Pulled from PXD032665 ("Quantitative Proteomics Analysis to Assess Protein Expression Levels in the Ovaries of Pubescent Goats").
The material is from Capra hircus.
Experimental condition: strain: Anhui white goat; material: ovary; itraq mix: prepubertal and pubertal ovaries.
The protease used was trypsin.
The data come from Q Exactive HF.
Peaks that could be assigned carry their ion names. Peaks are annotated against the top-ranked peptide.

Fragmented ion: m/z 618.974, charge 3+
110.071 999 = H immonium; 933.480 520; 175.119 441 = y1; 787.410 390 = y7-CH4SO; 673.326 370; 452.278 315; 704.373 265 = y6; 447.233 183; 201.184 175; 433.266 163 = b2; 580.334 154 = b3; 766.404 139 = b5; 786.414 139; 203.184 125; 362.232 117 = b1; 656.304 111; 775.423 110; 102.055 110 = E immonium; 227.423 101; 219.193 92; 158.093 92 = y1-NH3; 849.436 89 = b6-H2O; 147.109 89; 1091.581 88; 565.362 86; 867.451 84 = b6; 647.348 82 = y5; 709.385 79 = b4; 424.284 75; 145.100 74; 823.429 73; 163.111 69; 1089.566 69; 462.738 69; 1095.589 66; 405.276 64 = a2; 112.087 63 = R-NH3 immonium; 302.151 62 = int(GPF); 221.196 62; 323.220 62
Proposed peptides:
#1 [+304.2054]-GAFEGTHM[+15.9949]GPFVER - 0.98
Chemical formula: C75[13C]7H123N22[15N]O24S
Bonds covered: 9 of 13
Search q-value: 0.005
Specificity: one end was not made by the enzyme
Order not shown by the fragments: H7-M8, P10-E13